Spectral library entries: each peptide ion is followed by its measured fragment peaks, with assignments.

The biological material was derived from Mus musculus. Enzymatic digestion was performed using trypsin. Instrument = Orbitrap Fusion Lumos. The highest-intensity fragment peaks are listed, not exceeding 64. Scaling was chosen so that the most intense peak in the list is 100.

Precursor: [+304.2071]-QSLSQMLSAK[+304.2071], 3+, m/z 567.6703
101.072, int 21 immonium Q
102.056, int 9
104.053, int 52 immonium M
110.072, int 89
120.081, int 45
136.076, int 47
159.092, int 27
175.120, int 12
216.099, int 16 internal SQ
217.137, int 14
223.108, int 9
230.172, int 30
233.095, int 9
251.652, int 17
261.163, int 17
302.180, int 10
305.216, int 46 tag ion
308.195, int 10
317.199, int 10
323.226, int 21
332.162, int 10
351.712, int 11
360.223, int 9
388.290, int 10
404.283, int 9
418.303, int 25
433.275, int 30 b1
450.317, int 10
451.321, int 100 y1
452.288, int 11
455.802, int 9
468.277, int 16
492.313, int 9 a2
496.322, int 8
502.298, int 18 b2-H2O
519.310, int 8
520.303, int 55 b2
522.361, int 37 y2
609.392, int 63 y3
632.393, int 13
633.395, int 49 b3
637.406, int 21
662.416, int 13
701.405, int 8
702.415, int 32 b4-H2O
720.423, int 31 b4
722.481, int 25 y4
737.446, int 8
784.488, int 10
820.487, int 11 a5
830.474, int 10 b5-H2O
848.483, int 61 b5
979.528, int 12 b6
Match confidence: almost certain, 99%

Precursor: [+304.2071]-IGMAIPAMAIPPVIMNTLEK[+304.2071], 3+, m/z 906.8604
104.054, int 6 immonium M
113.060, int 3
120.082, int 4
136.076, int 3
141.103, int 8 internal PA-CO
147.102, int 10
169.098, int 23 internal PA
169.135, int 6 internal PV-CO
175.120, int 3
195.114, int 3 internal PP
197.129, int 9 internal PV
230.171, int 6
240.137, int 3
272.127, int 3
294.183, int 16 internal PPV
300.138, int 17 internal PAM
305.216, int 7 tag ion
310.214, int 3 internal PVI
339.206, int 3
343.182, int 3
371.177, int 12 internal PAMA
379.272, int 5
385.210, int 3
390.301, int 3 a1
395.746, int 10
407.267, int 14 internal IPPV
418.299, int 9 b1
444.273, int 9
451.323, int 21 y1
475.323, int 4 b2
479.793, int 4
538.306, int 3 internal PPVIM
578.363, int 3 a3
580.364, int 12 y2
606.364, int 18 b3
649.403, int 6 a4
652.356, int 3 internal PPVIMN
677.400, int 68 b4
693.449, int 8 y3
714.932, int 3
723.423, int 16 y10(2+)
723.924, int 18 y10(2+) 13C
753.405, int 5
762.488, int 12 a5
789.490, int 3
790.484, int 100 b5
794.500, int 10 y4
908.543, int 8 y5
958.566, int 14 b7
960.598, int 3
1039.590, int 7 y6
1040.580, int 5
1089.606, int 4 b8
1152.675, int 4 y7
1153.698, int 3
1160.653, int 7 b9
1171.584, int 4
1274.721, int 3
1290.729, int 4
1291.722, int 4
1348.803, int 3 y9
1445.859, int 7 y10
1446.852, int 9 y10 13C
1657.861, int 3
Match confidence: almost certain, 99%

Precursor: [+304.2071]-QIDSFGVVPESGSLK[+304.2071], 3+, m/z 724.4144
101.071, int 4 immonium Q
102.055, int 6 immonium E
110.072, int 8
120.081, int 50 immonium F
136.076, int 8
169.134, int 4
171.113, int 4
199.108, int 27 internal PE-CO
226.121, int 7
227.103, int 27 internal PE
230.171, int 25
244.095, int 4
298.143, int 5
298.386, int 3
305.216, int 14 tag ion
314.135, int 8 internal PES
374.714, int 6
388.290, int 8
425.246, int 10
433.273, int 29 b1
434.271, int 4
439.241, int 5
440.172, int 4
450.318, int 4
451.322, int 72 y1
454.318, int 4
467.754, int 3
502.300, int 6 y7-H2O(2+)
511.299, int 18 y7(2+)
546.358, int 17 b2
548.375, int 9
561.360, int 5
564.403, int 21 y2
583.404, int 4
651.443, int 13 y3
660.399, int 9
661.385, int 36 b3
708.461, int 14 y4
718.462, int 3
720.419, int 5
730.412, int 25 b4-H2O
748.418, int 49 b4
795.497, int 34 y5
796.483, int 5
867.489, int 12 a5
877.487, int 5 b5-H2O
895.493, int 17 b5
896.475, int 6
924.538, int 11 y6
934.512, int 6 b6-H2O
951.508, int 7
952.266, int 5
952.509, int 100 b6
966.604, int 5
1003.583, int 4 y7-H2O
1021.590, int 38 y7
1023.576, int 15
1051.575, int 35 b7
1150.651, int 9 b8
1162.625, int 4
2113.635, int 3
Match confidence: almost certain, 99%

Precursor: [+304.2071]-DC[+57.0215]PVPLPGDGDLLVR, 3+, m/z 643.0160
101.071, int 4
102.056, int 5
104.054, int 11
110.072, int 25
115.086, int 5
116.017, int 9
120.081, int 33
136.076, int 29
159.093, int 7
165.723, int 4
169.135, int 17
175.119, int 18 y1
183.151, int 18
230.171, int 7
249.125, int 6
251.105, int 6
290.643, int 6
305.215, int 7 tag ion
323.229, int 5
408.752, int 4
420.244, int 26 b1
424.142, int 4
436.251, int 4
437.269, int 9
442.157, int 7 internal PGDGD
451.321, int 25
471.257, int 8 y9(2+)
489.262, int 19
500.277, int 4
500.355, int 21 y4
508.280, int 9
552.281, int 16 a2
564.406, int 11
579.273, int 5
580.274, int 100 b2
580.382, int 9
672.401, int 24 y6
677.324, int 5 b3
707.406, int 4
721.409, int 6
748.401, int 16 a4
757.400, int 6
776.398, int 16 b4
787.440, int 9 y7
844.458, int 20 y8
924.472, int 5 y9-NH3
941.506, int 35 y9
986.522, int 4 b6
1151.649, int 31 y11
1351.607, int 4
1595.413, int 4
Match confidence: almost certain, 99%